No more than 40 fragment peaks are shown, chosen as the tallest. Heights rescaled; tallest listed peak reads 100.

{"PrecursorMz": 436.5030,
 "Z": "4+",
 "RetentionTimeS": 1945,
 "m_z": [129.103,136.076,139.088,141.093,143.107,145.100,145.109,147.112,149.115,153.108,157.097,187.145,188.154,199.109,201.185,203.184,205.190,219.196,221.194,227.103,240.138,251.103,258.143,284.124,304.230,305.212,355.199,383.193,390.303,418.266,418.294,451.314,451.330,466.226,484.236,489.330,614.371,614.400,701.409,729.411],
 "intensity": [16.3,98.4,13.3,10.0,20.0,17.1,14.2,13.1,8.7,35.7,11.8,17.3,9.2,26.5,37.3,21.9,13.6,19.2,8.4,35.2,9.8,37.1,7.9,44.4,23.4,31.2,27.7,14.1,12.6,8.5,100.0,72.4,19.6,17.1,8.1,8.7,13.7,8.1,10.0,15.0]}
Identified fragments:
451.314: y1+ +K(itraq8)
418.294: b1+ +(itraq8)-I
489.330: b2+ +A
390.303: a1+
136.076: Imm-Y
305.212: intact tag
Rank 1: (itraq8)-IAIEDPYSVK(itraq8) (prob. 0.45)
Precursor neutral mass: 1741.983 Da

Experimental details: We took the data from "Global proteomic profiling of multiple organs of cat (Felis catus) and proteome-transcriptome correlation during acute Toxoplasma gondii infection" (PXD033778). The sample derives from Felis catus. Recorded for this sample: time: 7 days post-infection. Digest: trypsin. Run on TripleTOF 5600.